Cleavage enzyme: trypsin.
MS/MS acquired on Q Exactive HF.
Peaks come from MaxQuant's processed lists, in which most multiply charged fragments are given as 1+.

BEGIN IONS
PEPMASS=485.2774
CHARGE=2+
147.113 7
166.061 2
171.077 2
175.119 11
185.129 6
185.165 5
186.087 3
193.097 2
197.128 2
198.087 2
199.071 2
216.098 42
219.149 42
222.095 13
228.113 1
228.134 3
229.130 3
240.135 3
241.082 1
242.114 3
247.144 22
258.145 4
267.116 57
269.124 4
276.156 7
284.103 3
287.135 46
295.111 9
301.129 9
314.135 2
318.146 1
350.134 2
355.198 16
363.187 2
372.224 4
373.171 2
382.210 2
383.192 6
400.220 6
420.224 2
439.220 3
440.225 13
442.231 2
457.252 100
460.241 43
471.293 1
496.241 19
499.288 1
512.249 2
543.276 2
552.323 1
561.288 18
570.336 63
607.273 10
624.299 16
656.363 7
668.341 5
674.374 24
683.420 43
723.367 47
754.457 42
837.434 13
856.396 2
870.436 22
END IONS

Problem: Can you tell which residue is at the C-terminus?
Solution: The residue is arginine (R).

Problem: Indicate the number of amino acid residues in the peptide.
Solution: It contains 9 residues.

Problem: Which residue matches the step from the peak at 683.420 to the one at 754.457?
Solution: The difference is 71.037, which corresponds to alanine (A), residue mass 71.037.

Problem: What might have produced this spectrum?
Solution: TNALLPANR, confident

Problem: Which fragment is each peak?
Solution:
457.252  y4
570.336  y5
287.135  b3
683.420  y6
216.098  b2
754.457  y7
440.225  y4-NH3
175.119  y1
400.220  b4
185.129  internal AL
383.192  b4-NH3
269.124  b3-H2O
372.224  a4
229.130  y4++
186.087  internal NA
199.071  b2-NH3
382.210  b4-H2O
198.087  b2-H2O

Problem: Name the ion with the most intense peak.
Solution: The peak at m/z 457.252 belongs to y4, i.e. the last 4 residues (PANR), charge 1+.

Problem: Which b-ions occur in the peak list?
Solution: b2, b3 and b4.

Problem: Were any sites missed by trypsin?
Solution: Zero.